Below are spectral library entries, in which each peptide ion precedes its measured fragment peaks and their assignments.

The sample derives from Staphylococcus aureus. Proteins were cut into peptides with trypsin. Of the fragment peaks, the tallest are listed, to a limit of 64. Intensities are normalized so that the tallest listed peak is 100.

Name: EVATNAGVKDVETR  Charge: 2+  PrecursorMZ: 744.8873
112.051 25
113.657 9
125.572 10
129.103 11
136.062 28
143.699 10
152.056 13
175.118 24 y1
178.053 13
183.113 19
201.123 65 a2
229.119 53 b2
276.167 76 y2
282.145 17 b3-H2O
300.155 20 b3
347.128 11
365.179 13
405.208 18 y3
482.680 12
504.276 34 y4
545.303 12
568.272 19 b6-H2O
586.289 13 b6
595.311 54 y11++
619.305 40 y5
630.831 93 y12++
727.371 11
735.878 68 prec-H2O++
747.400 52 y6
748.390 12
903.494 100 y8
974.525 54 y9
1071.539 17 y10-NH3
1088.560 45 y10
1189.609 42 y11
1213.597 16 b12
1243.627 15 y12-NH3
1260.643 41 y12
Estimated confidence: very high

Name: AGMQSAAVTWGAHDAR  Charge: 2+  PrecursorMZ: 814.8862
112.051 91
129.102 28
136.062 75
149.074 22
152.057 100
171.150 22
199.145 27
210.026 91
211.010 39
212.260 21
216.090 26
246.157 25 y2
247.789 21
260.106 21 b3
299.060 29
344.971 25
355.069 31
626.301 40 y6
913.427 93 y8
914.448 30
919.529 34
1012.503 53 y9
1083.536 48 y10
1103.113 28
1154.580 33 y11
1241.596 50 y12
1242.619 29
Estimated confidence: very high